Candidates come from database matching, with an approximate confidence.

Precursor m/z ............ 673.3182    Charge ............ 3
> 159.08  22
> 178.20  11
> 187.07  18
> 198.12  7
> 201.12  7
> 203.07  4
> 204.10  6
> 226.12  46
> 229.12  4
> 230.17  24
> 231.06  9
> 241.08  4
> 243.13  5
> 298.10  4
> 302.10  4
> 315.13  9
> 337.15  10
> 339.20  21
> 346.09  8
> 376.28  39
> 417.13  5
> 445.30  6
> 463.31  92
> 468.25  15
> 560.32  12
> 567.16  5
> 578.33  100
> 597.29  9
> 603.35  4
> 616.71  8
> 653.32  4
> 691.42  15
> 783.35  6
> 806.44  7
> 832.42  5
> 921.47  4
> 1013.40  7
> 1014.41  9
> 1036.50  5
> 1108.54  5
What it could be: {"DAQPQLEEADDDLDSK(+229.16)": 0.99}
Mass error: +0.1 ppm | Bond coverage: 10 of 15 | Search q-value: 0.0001 | Protein match: Rho GDP-dissociation inhibitor 2 (Arhgdib, Q61599) | Protein positions: 5-20 | Precursor neutral mass: 2016.933 Da
Interpreted peaks:
159.08 a2+
187.07 b2+
198.12 QP-CO internal
201.12 DL-CO internal
203.07 DS internal
226.12 QP internal
229.12 DL internal
230.17 cleaved tag
231.06 DD internal
243.13 LE internal
298.10 b3-NH3+
302.10 ADD internal
315.13 b3+
339.20 PQL internal
346.09 DDD internal
376.28 y1+
417.13 ADDD internal
445.30 y2-H2O+
463.31 y2+
468.25 PQLE internal
560.32 y3-H2O+
578.33 y3+
597.29 PQLEE internal
653.32 b6+
691.42 y4+
806.44 y5+
921.47 y6+
1036.50 y7+

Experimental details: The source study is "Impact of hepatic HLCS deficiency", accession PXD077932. Taxonomy: Mus musculus. Liver lysed in 8 M urea/TEAB, digested with LysC and trypsin, TMT 10-plex labelled, basic pH reverse-phase fractionation into 24 fractions, each run 2 h on Easy nLC 1200 with Orbitrap Fusion Lumos, HCD MS2. Recorded for this sample: run type: fraction series; material: liver; genotype: Hlcs floxed; time: 24 h fasted; tmt mix: eGFP-injected control and iCre-injected Hlcs liver knockout; fraction: 10. The protease here was trypsin. The mass spectrometer used was Orbitrap Fusion Lumos, with HCD as the fragmentation method.